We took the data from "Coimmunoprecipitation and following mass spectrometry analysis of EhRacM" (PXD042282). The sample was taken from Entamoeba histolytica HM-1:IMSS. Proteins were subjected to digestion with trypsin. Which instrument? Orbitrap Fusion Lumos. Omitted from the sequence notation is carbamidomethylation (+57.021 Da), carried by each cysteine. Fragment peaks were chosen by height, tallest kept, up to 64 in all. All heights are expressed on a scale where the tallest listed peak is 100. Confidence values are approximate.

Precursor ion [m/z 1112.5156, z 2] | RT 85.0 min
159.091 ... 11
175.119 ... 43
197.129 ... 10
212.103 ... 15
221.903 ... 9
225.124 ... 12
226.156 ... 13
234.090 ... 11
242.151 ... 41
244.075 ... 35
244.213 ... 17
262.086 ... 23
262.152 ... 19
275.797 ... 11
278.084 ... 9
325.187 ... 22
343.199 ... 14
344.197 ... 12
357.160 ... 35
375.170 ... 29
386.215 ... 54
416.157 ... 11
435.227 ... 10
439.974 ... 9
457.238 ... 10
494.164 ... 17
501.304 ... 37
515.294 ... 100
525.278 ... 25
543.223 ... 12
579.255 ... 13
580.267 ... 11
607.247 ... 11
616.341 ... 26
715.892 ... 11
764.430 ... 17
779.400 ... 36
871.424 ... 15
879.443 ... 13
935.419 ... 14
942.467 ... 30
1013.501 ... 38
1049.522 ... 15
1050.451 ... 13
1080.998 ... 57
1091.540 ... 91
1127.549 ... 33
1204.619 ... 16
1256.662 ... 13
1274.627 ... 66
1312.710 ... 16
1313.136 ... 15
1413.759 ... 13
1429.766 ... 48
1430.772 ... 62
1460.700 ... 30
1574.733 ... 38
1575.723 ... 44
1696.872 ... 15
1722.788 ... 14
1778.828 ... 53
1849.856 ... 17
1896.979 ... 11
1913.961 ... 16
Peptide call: CTLAGFNWFNAYYTPGVSR (confidence 99%)
Mods: only the fixed ones; Formula: C103H142N26O28S; Intensity explained: 46%; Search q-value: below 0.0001; Precursor neutral mass: 2223.017 Da
Ion assignments:
  515.294 y5
  1274.627 y11
  1778.828 y15
  175.119 y1
  242.151 int LAG
  1574.733 y13
  1013.501 y9
  779.400 y7
  357.160 b3-H2O
  244.075 b2-H2O
  1127.549 y10
  942.467 y8
  1460.700 y12
  375.170 b3
  616.341 y6
  262.086 b2
  262.152 y2
  1849.856 y16
  343.199 int TLAG
  344.197 y3-NH3
  159.091 immonium W
  234.090 a2